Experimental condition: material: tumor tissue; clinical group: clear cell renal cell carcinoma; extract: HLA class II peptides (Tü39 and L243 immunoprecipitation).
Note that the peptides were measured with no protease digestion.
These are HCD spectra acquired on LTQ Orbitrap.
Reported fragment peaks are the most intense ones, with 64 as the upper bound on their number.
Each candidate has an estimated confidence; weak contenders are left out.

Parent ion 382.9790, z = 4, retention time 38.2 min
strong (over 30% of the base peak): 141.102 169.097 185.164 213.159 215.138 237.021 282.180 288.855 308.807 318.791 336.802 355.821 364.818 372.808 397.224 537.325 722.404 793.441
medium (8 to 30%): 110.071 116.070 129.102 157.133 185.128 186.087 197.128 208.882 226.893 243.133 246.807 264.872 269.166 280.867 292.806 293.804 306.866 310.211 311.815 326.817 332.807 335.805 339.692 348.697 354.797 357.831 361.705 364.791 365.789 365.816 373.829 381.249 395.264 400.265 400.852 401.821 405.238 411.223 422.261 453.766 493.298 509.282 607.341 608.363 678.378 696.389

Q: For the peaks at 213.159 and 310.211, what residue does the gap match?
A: Peak-to-peak difference 97.052; matches proline (P), residue mass 97.053.

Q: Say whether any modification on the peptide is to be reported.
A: No modification to report.

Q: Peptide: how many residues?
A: It contains 14 residues.

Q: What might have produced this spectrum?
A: IVPALEIANAHRKP [firm, 99%]

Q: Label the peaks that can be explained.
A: 185.164 -> a2, 282.180 -> int PAL, 397.224 -> y7++, 213.159 -> b2, 793.441 -> y7, 537.325 -> y4, 722.404 -> y6, 608.363 -> y5, 116.070 -> y1, 411.223 -> int PALE, 110.071 -> immonium H, 381.249 -> b4, 310.211 -> b3, 400.265 -> y3, 453.766 -> y8++, 361.705 -> y6++, 422.261 -> int HRK, 509.282 -> y9-H2O++, 493.298 -> int AHRK, 269.166 -> y4++

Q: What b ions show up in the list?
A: b2, b3 and b4.

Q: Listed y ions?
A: y1, y3, y4, y5, y6, y7 and y8.